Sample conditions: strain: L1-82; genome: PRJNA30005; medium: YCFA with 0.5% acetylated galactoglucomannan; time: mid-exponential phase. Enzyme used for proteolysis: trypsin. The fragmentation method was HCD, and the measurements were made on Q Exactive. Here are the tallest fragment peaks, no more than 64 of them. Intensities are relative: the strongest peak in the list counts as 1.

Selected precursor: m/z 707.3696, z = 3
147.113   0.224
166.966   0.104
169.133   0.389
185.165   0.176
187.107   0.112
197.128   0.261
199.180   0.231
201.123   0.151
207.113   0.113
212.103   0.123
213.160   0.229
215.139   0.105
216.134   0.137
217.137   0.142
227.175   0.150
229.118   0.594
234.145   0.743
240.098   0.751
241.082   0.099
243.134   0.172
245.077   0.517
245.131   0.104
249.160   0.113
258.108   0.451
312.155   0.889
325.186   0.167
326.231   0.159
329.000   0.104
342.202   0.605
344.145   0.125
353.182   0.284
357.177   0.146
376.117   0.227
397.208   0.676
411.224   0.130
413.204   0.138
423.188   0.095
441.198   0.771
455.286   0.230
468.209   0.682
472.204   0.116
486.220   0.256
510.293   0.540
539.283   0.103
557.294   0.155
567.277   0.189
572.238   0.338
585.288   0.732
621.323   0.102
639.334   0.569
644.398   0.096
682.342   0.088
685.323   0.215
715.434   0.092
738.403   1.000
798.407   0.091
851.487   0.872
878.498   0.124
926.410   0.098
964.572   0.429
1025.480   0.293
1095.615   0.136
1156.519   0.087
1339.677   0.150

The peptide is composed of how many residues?
Length: 18 residues.

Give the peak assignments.
y1 (147.113) | y2 (234.145) | y3 (397.208) | y4 (510.293) | y5 (639.334) | y6 (738.403) | y7 (851.487) | y8 (964.572) | y9 (1095.615) | y11 (1339.677) | b2 (258.108) | b4 (486.220) | b5 (585.288) | b6 (682.342) | b9 (1025.480) | b10 (1156.519) | y2-18 (216.134) | y5-18 (621.323) | b2-18 (240.098) | b2-17 (241.082) | b3-18 (353.182) | b4-18 (468.209) | b5-18 (567.277) | a5 (557.294) | internal VP-28 (169.133) | internal IV-28 (185.165) | internal VP (197.128) | internal LI-28 (199.180) | internal ID-28 (201.123) | internal IV (213.160) | internal EL-28 (215.139) | internal ML-28 (217.137) | internal LI (227.175) | internal ID (229.118) | internal EL (243.134) | internal DE (245.077) | internal ML (245.131) | internal DVP (312.155) | internal IVE (342.202) | internal VDE (344.145) | internal QID (357.177) | internal DEM (376.117) | internal DVPV (411.224) | internal PVDE (441.198) | internal LIVE (455.286) | internal PVDEM (572.238) | internal PVDEML (685.323)

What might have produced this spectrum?
EQIDVPVDEMLIVELYSK
ID confidence: 99%